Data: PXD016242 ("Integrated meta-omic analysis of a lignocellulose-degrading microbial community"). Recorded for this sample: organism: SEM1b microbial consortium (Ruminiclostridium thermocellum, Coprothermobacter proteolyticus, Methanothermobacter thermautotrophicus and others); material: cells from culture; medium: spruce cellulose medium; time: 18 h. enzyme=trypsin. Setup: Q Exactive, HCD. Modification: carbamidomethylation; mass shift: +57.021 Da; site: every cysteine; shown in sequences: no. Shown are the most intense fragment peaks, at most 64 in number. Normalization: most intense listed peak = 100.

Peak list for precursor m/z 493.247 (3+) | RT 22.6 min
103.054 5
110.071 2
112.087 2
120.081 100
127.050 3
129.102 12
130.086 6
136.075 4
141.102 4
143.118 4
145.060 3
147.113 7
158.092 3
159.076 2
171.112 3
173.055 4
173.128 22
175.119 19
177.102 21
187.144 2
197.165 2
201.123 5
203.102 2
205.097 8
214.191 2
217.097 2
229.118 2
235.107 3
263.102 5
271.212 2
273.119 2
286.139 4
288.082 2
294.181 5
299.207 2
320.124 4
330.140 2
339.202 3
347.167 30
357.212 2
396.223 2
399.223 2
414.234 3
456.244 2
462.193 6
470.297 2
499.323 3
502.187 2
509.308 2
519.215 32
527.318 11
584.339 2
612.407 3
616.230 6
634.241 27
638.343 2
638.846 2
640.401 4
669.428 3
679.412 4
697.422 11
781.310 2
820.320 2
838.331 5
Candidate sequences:
1. KLDLGLGFDGDGDR, low, 50%
2. KLDLGIGFDGDGDR, low, 50%
I/L variants: identical fragment masses.
Precursor neutral mass: 1476.719 Da
Fragment matches under the best match: 112.087 is imm. R-17 | 120.081 is imm. F | 143.118 is internal-LG-28 | 145.060 is internal-DG-28 | 158.092 is y1-17 | 171.112 is internal-LG | 173.055 is internal-DG | 175.119 is y1 | 177.102 is internal-GF-28 | 201.123 is internal-LD-28 | 205.097 is internal-GF | 214.191 is a2 | 229.118 is internal-LD | 235.107 is internal-FD-28 | 263.102 is internal-FD | 273.119 is y2-17 | 286.139 is internal-DLG | 288.082 is internal-DGD | 320.124 is internal-GFD | 330.140 is y3-17 | 339.202 is b3-18 | 347.167 is y3 | 357.212 is b3 | 399.223 is internal-LDLG | 414.234 is b8-17^2+ | 462.193 is y4 | 470.297 is b4 | 499.323 is a5 | 502.187 is y5-17 | 509.308 is b5-18 | 519.215 is y5 | 527.318 is b5 | 612.407 is a6 | 616.230 is y6-18 | 634.241 is y6 | 640.401 is b6 | 669.428 is a7 | 679.412 is b7-18 | 697.422 is b7 | 781.310 is y7 | 820.320 is y8-18 | 838.331 is y8